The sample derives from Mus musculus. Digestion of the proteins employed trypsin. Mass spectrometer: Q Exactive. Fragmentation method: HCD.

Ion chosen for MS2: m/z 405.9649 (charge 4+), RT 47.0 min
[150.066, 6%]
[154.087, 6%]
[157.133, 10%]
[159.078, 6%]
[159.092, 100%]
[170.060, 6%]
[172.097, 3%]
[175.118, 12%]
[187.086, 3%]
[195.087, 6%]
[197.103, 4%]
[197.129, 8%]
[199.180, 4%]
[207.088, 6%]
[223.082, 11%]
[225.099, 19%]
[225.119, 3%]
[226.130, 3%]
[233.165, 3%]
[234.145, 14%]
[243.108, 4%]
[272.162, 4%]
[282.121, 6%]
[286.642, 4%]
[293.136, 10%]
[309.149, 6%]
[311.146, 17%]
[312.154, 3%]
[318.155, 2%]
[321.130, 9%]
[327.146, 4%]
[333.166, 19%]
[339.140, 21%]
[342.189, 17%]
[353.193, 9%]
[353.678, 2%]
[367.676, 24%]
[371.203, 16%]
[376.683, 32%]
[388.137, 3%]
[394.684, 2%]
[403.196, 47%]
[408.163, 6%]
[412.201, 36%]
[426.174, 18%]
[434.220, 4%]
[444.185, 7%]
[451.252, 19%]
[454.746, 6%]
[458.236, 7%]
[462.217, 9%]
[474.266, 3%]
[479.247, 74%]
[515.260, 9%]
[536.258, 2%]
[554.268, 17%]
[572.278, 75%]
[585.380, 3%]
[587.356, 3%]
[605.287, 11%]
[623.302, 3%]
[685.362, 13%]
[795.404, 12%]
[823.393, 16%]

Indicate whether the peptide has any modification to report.
The answer is no.

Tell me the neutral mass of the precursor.
Taking the proton mass 1.00728 off the m/z and then multiplying by 4 gives 1619.830 Da.

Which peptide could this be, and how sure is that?
RANHWSAIIGGSHSK
Probability: 99%

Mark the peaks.
234.145 y2 +SK | 371.203 y3 +H | 458.236 y4 +S | 515.260 y5 +G | 572.278 y6 +G | 286.642 y6^2 | 685.362 y7 +I | 342.189 b3 +RAN | 479.247 b4 +H | 333.166 b5^2 +W | 376.683 b6^2 +S | 823.393 b7 +A | 412.201 b7^2 | 353.193 y3-H2O | 554.268 y6-H2O | 462.217 b4-NH3 | 367.676 b6-H2O^2 | 403.196 b7-H2O^2 | 451.252 a4 | 795.404 a7 | 159.078 int SA | 197.103 int SH-CO | 207.088 int SH-H2O | 225.099 int SH | 272.162 int SAI | 282.121 int GSH | 339.140 int GGSH | 159.092 imm. W

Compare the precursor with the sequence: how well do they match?
Computed m/z 405.9643, giving +1.5 ppm error.

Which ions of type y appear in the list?
y2, y3, y4, y5, y6 and y7.

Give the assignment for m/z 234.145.
The ion y2 gives the peak at m/z 234.145; it corresponds to the last 2 residues (SK), charge 1+.

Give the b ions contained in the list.
b3, b4, b5, b6 and b7.